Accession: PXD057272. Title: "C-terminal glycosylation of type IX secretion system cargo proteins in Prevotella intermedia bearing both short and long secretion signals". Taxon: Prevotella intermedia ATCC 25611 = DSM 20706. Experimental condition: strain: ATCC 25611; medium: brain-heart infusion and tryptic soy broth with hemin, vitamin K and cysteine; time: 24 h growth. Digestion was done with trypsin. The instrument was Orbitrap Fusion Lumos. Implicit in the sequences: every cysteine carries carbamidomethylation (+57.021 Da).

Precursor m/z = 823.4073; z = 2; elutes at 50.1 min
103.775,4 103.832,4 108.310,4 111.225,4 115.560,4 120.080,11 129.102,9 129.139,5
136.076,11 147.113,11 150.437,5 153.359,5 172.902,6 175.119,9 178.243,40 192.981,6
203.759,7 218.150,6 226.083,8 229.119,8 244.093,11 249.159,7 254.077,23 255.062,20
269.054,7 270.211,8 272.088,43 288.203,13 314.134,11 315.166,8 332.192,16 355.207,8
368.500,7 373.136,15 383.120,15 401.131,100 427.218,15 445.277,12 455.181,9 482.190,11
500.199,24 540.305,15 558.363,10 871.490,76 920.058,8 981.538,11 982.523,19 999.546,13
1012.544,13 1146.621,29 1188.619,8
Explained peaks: imm F = 120.080, y_1-H2O = 129.102, y_1 = 147.113, y_2 = 218.150, internal EV = 229.119, a_2 = 244.093, b_2-H2O = 254.077, b_2-NH3 = 255.062, b_2 = 272.088, internal PTD = 314.134, y_3-NH3 = 315.166, y_3 = 332.192, a_3 = 373.136, b_3-H2O = 383.120, b_3 = 401.131, internal PTDL = 427.218, y_4 = 445.277, b_4-H2O = 482.190, b_4 = 500.199, internal PTDLI = 540.305, y_5 = 558.363, y_8 = 871.490, y_9-H2O = 981.538, y_9-NH3 = 982.523, y_9 = 999.546, y_10 = 1146.621
Proposed sequence: [Acetyl]-DNEVFQPTDLINAK
Est. probability: 65%
Other contenders: something unlisted 35%